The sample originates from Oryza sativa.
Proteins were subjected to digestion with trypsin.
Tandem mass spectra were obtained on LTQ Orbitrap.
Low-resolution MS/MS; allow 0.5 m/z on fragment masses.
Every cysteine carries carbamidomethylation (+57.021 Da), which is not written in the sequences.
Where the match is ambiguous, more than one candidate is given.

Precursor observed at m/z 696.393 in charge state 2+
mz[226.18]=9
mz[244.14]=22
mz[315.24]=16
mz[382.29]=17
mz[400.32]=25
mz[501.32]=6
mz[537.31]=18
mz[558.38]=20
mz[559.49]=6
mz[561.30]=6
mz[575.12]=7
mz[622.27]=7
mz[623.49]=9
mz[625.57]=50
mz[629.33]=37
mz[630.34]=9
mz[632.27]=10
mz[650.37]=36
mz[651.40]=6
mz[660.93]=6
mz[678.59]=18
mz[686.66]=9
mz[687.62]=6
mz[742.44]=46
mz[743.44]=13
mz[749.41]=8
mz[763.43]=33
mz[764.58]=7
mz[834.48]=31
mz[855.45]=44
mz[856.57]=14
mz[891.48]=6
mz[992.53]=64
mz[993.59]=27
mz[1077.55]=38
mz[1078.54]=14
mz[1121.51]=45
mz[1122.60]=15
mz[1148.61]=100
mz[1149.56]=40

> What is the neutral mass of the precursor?
That works out to 1390.771 Da: (m/z − 1.00728) × 2.

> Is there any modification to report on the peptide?
No, there is none to report.

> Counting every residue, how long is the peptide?
Residue count: 13.

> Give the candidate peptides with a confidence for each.
  AAKEHLIAGWAPK (99%)

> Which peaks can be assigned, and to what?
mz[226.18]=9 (y2-18)
mz[244.14]=22 (y2)
mz[315.24]=16 (y3)
mz[382.29]=17 (b4-18 or b7^2)
mz[400.32]=25 (b4)
mz[501.32]=6 (y4)
mz[537.31]=18 (b5)
mz[558.38]=20 (y5)
mz[559.49]=6 (y5+i)
mz[561.30]=6 (y10^2)
mz[575.12]=7 (?)
mz[622.27]=7 (a6)
mz[623.49]=9 (b12^2)
mz[625.57]=50 (y11^2)
mz[629.33]=37 (y6)
mz[630.34]=9 (y6+i)
mz[632.27]=10 (b6-18)
mz[650.37]=36 (b6)
mz[651.40]=6 (b6+i)
mz[660.93]=6 (y12^2)
mz[678.59]=18 (?)
mz[686.66]=9 (?)
mz[687.62]=6 (?)
mz[742.44]=46 (y7)
mz[743.44]=13 (y7+i)
mz[749.41]=8 (?)
mz[763.43]=33 (b7)
mz[764.58]=7 (b7+i)
mz[834.48]=31 (b8)
mz[855.45]=44 (y8)
mz[856.57]=14 (y8+i)
mz[891.48]=6 (b9)
mz[992.53]=64 (y9)
mz[993.59]=27 (y9+i)
mz[1077.55]=38 (b10)
mz[1078.54]=14 (b10+i)
mz[1121.51]=45 (y10)
mz[1122.60]=15 (y10+i)
mz[1148.61]=100 (b11)
mz[1149.56]=40 (b11+i)

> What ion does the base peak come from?
mz=1148.61; ion=b11; description=the first 11 residues (AAKEHLIAGWA), charge 1+

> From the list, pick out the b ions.
b4, b5, b6, b7, b8, b9, b10, b11 and b12.